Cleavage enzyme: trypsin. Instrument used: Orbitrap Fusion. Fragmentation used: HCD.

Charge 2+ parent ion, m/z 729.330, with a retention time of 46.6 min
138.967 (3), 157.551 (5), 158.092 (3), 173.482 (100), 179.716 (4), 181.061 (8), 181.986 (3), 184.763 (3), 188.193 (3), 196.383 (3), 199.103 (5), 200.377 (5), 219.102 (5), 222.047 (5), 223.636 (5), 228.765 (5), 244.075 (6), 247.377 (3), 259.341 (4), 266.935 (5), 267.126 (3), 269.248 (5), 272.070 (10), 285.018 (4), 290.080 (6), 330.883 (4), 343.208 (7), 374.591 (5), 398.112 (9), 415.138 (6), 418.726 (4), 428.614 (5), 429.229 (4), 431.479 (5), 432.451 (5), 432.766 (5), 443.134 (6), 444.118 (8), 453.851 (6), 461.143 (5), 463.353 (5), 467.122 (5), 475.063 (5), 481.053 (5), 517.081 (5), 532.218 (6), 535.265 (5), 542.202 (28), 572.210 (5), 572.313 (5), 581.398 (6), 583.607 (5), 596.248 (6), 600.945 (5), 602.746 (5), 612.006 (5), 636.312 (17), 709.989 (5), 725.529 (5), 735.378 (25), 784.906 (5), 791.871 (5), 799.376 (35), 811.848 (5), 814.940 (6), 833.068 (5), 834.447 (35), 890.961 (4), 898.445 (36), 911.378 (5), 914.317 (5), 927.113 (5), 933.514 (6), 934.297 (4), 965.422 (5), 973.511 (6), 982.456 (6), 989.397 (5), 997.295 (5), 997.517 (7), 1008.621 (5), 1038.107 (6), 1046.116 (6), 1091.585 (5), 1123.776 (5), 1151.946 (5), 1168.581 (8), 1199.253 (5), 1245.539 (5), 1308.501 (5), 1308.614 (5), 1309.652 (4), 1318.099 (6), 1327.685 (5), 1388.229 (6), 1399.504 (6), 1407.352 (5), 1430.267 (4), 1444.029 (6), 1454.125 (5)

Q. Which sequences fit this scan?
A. EC[+57.0215]GNVVYTNVM[+15.9949]R (near certain, 99%)

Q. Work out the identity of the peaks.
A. y1-NH3 = 158.092 | b2-H2O = 272.070 | b2 = 290.080 | b4-H2O = 443.134 | b4-NH3 = 444.118 | b4 = 461.143 | y4 = 535.265 | b5-H2O = 542.202 | y5-CH4SO = 572.313 | y5 = 636.312 | y6-CH4SO = 735.378 | y6 = 799.376 | y7-CH4SO = 834.447 | y7 = 898.445 | y8-CH4SO = 933.514 | y8 = 997.517 | y10 = 1168.581

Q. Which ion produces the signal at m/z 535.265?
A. The identity of the m/z 535.265 peak is y4: the last 4 residues (NVMR), charge 1+.

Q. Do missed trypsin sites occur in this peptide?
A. Zero.

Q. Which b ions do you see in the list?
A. b2 and b4.